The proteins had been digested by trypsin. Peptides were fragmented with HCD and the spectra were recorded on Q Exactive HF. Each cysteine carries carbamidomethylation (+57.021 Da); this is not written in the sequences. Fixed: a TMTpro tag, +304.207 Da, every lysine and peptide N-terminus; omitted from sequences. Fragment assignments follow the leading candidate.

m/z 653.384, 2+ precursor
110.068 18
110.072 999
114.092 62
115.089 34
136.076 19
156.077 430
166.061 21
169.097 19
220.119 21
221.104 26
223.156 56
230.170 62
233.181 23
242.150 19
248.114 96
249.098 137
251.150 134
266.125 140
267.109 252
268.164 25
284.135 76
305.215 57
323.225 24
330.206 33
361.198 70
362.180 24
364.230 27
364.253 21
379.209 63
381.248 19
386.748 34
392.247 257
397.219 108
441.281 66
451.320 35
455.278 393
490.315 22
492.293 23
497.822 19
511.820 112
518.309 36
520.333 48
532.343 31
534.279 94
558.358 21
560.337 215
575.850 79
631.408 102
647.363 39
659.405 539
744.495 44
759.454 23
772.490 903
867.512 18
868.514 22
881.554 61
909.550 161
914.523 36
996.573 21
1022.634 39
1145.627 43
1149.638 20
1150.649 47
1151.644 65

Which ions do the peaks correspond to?
imm. H = 110.072 | y1 = 156.077 | internal-PA = 169.097 | internal-LH-CO = 223.156 | internal-LQ = 242.150 | internal-LH = 251.150 | y2-H2O = 266.125 | y2-NH3 = 267.109 | internal-PAV = 268.164 | y2 = 284.135 | whole tag = 305.215 | a1 = 364.253 | y3-H2O = 379.209 | internal-PAVL = 381.248 | b1 = 392.247 | y3 = 397.219 | b6^2 = 455.278 | internal-LHLQ = 492.293 | b7^2 = 511.820 | internal-PAVLH = 518.309 | a3 = 532.343 | y4 = 534.279 | b3 = 560.337 | b8^2 = 575.850 | a4 = 631.408 | y5 = 647.363 | b4 = 659.405 | a5 = 744.495 | b5 = 772.490 | a6 = 881.554 | b6 = 909.550 | y8 = 914.523 | b7 = 1022.634

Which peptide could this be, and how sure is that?
SPAVLHLQH [very strong]

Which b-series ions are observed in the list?
b1, b3, b4, b5, b6, b7 and b8.

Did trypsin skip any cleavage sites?
None.

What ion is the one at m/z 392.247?
The ion b1 accounts for m/z 392.247: the first residue (S), charge 1+.

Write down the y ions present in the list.
y1, y2, y3, y4, y5 and y8.